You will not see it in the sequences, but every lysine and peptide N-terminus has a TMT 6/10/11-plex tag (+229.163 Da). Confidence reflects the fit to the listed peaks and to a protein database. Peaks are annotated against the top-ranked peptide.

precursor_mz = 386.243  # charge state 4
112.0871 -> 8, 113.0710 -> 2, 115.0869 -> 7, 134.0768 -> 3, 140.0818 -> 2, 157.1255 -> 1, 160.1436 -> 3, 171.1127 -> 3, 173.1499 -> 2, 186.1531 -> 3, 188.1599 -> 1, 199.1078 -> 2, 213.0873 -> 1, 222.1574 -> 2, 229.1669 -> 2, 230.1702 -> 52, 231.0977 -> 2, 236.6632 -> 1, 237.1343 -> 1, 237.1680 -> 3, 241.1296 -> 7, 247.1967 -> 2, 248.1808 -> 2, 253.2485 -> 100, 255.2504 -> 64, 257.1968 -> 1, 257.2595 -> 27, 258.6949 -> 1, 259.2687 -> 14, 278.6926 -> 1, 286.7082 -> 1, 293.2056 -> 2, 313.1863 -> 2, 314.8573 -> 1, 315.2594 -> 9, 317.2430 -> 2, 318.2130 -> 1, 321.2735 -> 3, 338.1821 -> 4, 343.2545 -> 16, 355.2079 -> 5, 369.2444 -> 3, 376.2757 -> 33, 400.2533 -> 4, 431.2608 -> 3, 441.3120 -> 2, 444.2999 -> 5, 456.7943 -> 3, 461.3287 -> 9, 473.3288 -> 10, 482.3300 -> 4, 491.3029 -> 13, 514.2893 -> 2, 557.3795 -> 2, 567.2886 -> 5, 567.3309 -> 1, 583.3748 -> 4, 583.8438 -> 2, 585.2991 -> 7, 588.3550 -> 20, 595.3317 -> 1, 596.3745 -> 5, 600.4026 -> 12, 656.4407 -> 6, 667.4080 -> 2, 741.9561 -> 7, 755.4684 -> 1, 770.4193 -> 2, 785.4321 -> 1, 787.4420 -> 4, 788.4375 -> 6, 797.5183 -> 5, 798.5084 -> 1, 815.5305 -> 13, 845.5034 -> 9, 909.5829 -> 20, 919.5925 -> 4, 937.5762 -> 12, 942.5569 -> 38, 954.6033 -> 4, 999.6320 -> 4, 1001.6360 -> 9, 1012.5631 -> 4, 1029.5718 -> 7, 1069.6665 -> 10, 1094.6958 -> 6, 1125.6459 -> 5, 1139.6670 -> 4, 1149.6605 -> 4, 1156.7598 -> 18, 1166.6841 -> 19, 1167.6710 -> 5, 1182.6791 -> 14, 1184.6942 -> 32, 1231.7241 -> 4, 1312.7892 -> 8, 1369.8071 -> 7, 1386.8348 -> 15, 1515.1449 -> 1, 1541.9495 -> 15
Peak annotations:
376.2757: y1+
491.3029: y2+
588.3550: y3+
845.5034: y5+
942.5569: y6+
314.8573: y6+++
343.2545: b1+
444.2999: b2+
600.4026: b3+
798.5084: b5+
954.6033: b6+
1166.6841: b8+
583.8438: b8++
1182.6791: y8-NH3+
583.3748: b3-NH3+
937.5762: b6-NH3+
1149.6605: b8-NH3+
315.2594: a1+
1541.9495: p+
355.2079: int. TRP
567.2886: int. PTRPD
112.0871: R-NH3 immonium
230.1702: whole tag
Interpretation: LTRPTRPDK, probability 99%
Modified residues: only the fixed ones; Monoisotopic mass: 1540.9455 Da; Intensity explained: 36%; Bonds covered: 8 of 8; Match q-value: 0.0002; Protein match: Ribosomal protein L15 (KIW84_053305, A0A9D4WQ37); Position in protein: 66-74; Species: Pisum sativum; Neutral mass: 1540.943 Da; Order taken from the database: none

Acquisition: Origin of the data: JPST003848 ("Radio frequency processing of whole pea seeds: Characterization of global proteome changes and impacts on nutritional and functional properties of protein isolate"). Species: Lathyrus oleraceus subsp. oleraceus. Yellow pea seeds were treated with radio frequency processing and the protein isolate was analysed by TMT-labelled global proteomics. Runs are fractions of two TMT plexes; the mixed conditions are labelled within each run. Experimental condition: material: seed protein isolate. Cleaved with trypsin. The data come from Q Exactive.